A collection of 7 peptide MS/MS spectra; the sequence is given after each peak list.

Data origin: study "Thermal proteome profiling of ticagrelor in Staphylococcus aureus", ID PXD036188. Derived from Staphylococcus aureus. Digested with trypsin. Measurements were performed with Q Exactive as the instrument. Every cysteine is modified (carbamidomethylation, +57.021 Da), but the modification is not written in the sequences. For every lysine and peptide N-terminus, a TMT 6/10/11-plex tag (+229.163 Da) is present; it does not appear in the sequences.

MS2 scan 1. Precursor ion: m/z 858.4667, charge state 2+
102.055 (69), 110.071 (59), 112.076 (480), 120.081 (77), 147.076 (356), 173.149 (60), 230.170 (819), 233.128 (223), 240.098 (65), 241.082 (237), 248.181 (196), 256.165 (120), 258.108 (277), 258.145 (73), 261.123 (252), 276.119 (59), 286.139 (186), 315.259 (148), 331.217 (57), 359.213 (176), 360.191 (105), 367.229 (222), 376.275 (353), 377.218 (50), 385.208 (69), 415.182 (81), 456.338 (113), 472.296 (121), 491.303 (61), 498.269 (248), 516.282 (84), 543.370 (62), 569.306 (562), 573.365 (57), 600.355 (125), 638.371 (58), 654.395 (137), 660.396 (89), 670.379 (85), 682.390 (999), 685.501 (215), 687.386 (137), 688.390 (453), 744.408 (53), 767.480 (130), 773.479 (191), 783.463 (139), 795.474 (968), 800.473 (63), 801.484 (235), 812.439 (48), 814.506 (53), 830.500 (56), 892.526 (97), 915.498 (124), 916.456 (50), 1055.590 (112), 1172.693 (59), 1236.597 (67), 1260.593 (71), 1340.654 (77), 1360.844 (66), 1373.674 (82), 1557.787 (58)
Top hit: ILSQEDYFDK
ID confidence: 90%
Calculated mass: 1714.9183 Da
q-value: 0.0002
Fragment matches: 102.055 (Imm-E), 120.081 (Imm-F), 230.170 (intact tag), 315.259 (a1), 376.275 (y1), 456.338 (b2), 491.303 (y2), 543.370 (b3), 638.371 (y3), 800.473 (b5), 915.498 (b6), 916.456 (y5), 1260.593 (y8), 1340.654 (b9), 1373.674 (y9)

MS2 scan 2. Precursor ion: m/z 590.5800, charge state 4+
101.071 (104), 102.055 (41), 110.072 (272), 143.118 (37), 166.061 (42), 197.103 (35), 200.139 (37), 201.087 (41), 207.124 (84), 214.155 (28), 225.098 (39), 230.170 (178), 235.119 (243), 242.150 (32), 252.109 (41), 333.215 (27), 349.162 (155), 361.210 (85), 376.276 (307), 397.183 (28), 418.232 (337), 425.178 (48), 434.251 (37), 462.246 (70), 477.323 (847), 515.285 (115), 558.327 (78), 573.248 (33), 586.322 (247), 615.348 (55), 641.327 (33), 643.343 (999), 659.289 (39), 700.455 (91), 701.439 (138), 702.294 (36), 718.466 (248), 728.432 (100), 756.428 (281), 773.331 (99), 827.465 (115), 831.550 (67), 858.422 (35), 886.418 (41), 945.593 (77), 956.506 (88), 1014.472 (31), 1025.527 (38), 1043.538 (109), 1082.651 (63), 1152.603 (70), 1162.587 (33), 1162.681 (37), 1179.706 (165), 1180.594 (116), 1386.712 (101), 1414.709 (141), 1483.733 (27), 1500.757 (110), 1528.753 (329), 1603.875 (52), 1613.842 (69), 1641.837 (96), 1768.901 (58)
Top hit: MGPAGLAESHPHNIQITK
ID confidence: 99%
Calculated mass: 2358.2884 Da
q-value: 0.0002
Fragment matches: 101.071 (Imm-Q), 102.055 (Imm-E), 110.072 (Imm-H), 197.103 (int. SH-CO), 201.087 (int. AE), 207.124 (int. HP-CO), 214.155 (int. IQ-CO), 225.098 (int. SH), 230.170 (intact tag), 235.119 (int. HP), 242.150 (int. IQ), 252.109 (int. HN), 333.215 (a1), 349.162 (int. PHN), 361.210 (b1), 376.276 (y1), 418.232 (b2), 425.178 (int. AESH), 462.246 (int. PHNI), 477.323 (y2), 515.285 (b3), 558.327 (a4), 586.322 (b4), 615.348 (a5), 643.343 (b5), 700.455 (y4-H2O), 701.439 (y4-NH3), 718.466 (y4), 728.432 (a6), 756.428 (b6), 827.465 (b7), 831.550 (y5), 945.593 (y6), 956.506 (b8), 1025.527 (b9-H2O), 1043.538 (b9), 1082.651 (y7), 1152.603 (a10), 1162.587 (b10-H2O), 1162.681 (y8-NH3), 1179.706 (y8), 1180.594 (b10), 1386.712 (a12), 1414.709 (b12), 1500.757 (a13), 1528.753 (b13), 1603.875 (y12), 1613.842 (a14), 1641.837 (b14)

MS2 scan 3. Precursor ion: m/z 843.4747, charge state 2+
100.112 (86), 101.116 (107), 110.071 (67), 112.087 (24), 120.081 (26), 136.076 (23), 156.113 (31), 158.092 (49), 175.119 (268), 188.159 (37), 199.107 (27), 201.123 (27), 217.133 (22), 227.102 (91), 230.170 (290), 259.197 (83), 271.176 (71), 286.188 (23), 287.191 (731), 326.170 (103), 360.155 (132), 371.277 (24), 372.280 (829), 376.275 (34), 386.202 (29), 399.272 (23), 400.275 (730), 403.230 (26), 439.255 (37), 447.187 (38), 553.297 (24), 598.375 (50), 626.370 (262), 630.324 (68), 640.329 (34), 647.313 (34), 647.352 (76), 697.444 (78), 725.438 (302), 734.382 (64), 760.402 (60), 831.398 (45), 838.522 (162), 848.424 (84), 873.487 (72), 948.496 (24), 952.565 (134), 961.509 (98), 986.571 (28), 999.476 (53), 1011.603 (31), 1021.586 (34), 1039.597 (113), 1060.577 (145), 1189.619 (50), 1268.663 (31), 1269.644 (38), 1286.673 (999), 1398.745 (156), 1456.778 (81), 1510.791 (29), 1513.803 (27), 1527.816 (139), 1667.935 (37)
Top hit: GIPEVINSPFDLR
ID confidence: 99%
Calculated mass: 1684.9351 Da
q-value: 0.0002
Fragment matches: 112.087 (Imm-R-NH3), 120.081 (Imm-F), 158.092 (y1-NH3), 175.119 (y1), 199.107 (int. PE-CO), 227.102 (int. PE), 230.170 (intact tag), 259.197 (a1), 271.176 (y2-NH3), 287.191 (b1), 326.170 (int. PEV), 360.155 (int. PFD), 372.280 (a2), 386.202 (y3-NH3), 400.275 (b2), 403.230 (y3), 439.255 (int. IPEV), 447.187 (int. SPFD), 553.297 (int. PEVIN), 598.375 (a4), 626.370 (b4), 630.324 (y5-NH3), 640.329 (int. PEVINS), 647.352 (y5), 697.444 (a5), 725.438 (b5), 734.382 (y6), 831.398 (y7-NH3), 838.522 (b6), 848.424 (y7), 952.565 (b7), 961.509 (y8), 1011.603 (a8), 1021.586 (b8-H2O), 1039.597 (b8), 1060.577 (y9), 1189.619 (y10), 1268.663 (y11-H2O), 1269.644 (y11-NH3), 1286.673 (y11), 1398.745 (b11)

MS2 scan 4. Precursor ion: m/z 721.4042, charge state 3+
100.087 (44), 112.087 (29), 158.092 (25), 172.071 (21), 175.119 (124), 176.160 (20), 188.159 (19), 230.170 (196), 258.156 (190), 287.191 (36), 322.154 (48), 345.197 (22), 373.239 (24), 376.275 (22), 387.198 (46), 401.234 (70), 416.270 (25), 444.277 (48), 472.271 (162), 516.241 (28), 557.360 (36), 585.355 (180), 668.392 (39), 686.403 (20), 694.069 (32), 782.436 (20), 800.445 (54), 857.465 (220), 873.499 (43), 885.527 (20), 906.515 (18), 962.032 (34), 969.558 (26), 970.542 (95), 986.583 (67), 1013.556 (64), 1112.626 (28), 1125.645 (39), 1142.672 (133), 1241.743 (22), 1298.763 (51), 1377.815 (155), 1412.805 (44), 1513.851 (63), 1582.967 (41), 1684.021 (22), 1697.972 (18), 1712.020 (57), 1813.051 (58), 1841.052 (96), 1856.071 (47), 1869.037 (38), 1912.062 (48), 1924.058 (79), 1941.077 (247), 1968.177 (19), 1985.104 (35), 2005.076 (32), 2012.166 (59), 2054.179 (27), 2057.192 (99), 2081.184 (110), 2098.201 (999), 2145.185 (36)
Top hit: GNALTNGVGVLKEEM[Oxidation]R
ID confidence: 99%
Calculated mass: 2161.1931 Da
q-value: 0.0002
Fragment matches: 112.087 (Imm-R-NH3), 158.092 (y1-NH3), 175.119 (y1), 230.170 (intact tag), 258.156 (y2-CH4SO), 287.191 (b1), 322.154 (y2), 373.239 (a2), 387.198 (y3-CH4SO), 401.234 (b2), 444.277 (a3), 472.271 (b3), 516.241 (y4-CH4SO), 557.360 (a4), 585.355 (b4), 668.392 (b5-H2O), 686.403 (b5), 782.436 (b6-H2O), 800.445 (b6), 857.465 (b7), 873.499 (y5-CH4SO), 986.583 (y6-CH4SO), 1013.556 (b9), 1112.626 (b10), 1142.672 (y8-CH4SO), 1241.743 (y9-CH4SO), 1298.763 (y10-CH4SO), 1412.805 (y11-CH4SO), 1513.851 (y12-CH4SO), 1582.967 (b12), 1684.021 (a13), 1697.972 (y14-CH4SO), 1712.020 (b13), 1813.051 (a14), 1841.052 (b14)

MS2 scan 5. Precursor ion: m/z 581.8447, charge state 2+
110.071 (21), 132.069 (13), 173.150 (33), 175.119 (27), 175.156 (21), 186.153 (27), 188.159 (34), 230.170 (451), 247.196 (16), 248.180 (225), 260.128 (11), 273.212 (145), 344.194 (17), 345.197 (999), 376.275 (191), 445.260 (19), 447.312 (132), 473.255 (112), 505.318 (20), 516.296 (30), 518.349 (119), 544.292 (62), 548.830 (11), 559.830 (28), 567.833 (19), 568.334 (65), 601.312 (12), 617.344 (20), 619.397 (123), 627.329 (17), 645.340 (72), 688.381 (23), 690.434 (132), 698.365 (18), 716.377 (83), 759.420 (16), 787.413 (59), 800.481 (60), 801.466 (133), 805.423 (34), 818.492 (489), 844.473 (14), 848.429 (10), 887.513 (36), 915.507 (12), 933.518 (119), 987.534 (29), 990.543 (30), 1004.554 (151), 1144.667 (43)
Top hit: DQATAAK
ID confidence: 99%
Calculated mass: 1161.6759 Da
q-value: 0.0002
Fragment matches: 230.170 (intact tag), 345.197 (b1), 376.275 (y1), 445.260 (a2), 447.312 (y2), 473.255 (b2), 516.296 (a3), 518.349 (y3), 544.292 (b3), 617.344 (a4), 619.397 (y4), 627.329 (b4-H2O), 645.340 (b4), 688.381 (a5), 690.434 (y5), 698.365 (b5-H2O), 716.377 (b5), 759.420 (a6), 787.413 (b6), 800.481 (y6-H2O), 801.466 (y6-NH3), 818.492 (y6)

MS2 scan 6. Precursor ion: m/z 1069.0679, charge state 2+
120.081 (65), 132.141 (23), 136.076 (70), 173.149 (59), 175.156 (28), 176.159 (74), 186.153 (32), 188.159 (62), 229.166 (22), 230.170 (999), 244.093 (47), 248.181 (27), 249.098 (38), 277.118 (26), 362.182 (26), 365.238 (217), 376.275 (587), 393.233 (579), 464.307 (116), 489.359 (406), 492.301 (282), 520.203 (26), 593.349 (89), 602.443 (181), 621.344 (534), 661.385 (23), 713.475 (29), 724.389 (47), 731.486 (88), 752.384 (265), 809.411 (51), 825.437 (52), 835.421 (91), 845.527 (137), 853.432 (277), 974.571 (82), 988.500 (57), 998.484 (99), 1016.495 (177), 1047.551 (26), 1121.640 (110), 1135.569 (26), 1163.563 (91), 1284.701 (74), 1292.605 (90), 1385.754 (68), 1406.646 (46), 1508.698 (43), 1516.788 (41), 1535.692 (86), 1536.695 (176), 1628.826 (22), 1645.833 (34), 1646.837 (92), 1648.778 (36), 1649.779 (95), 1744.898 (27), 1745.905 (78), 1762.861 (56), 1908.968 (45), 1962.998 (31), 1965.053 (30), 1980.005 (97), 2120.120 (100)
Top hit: YVEMTYFENEILK
ID confidence: 99%
Calculated mass: 2136.1219 Da
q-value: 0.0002
Fragment matches: 120.081 (Imm-F), 136.076 (Imm-Y), 230.170 (intact tag), 244.093 (int. EN), 277.118 (int. FE), 365.238 (a1), 376.275 (y1), 393.233 (b1), 464.307 (a2), 489.359 (y2), 492.301 (b2), 520.203 (int. FENE), 593.349 (a3), 602.443 (y3), 621.344 (b3), 713.475 (y4-H2O), 724.389 (a4), 731.486 (y4), 752.384 (b4), 825.437 (a5), 835.421 (b5-H2O), 845.527 (y5), 853.432 (b5), 974.571 (y6), 988.500 (a6), 998.484 (b6-H2O), 1016.495 (b6), 1121.640 (y7), 1135.569 (a7), 1163.563 (b7), 1284.701 (y8), 1292.605 (b8), 1385.754 (y9), 1406.646 (b9), 1516.788 (y10), 1535.692 (b10), 1645.833 (y11), 1648.778 (b11), 1744.898 (y12)

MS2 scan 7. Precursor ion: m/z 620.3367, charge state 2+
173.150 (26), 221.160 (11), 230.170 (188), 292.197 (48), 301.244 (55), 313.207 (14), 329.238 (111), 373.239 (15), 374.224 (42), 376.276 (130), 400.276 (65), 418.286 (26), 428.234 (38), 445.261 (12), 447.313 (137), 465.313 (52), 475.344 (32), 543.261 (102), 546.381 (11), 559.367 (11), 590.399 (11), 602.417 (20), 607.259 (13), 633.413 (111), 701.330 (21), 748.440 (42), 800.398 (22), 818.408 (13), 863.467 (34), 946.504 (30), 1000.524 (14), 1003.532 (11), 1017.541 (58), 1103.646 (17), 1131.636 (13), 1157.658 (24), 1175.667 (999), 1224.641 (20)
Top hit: M[Oxidation]DDGTVK
ID confidence: 90%
Calculated mass: 1238.6582 Da
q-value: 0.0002
Fragment matches: 230.170 (intact tag), 376.276 (y1), 428.234 (b2-CH4SO), 475.344 (y2), 543.261 (b3-CH4SO), 559.367 (y3-NH3), 607.259 (b3), 633.413 (y4), 701.330 (b5-CH4SO), 748.440 (y5), 800.398 (b6-CH4SO), 863.467 (y6)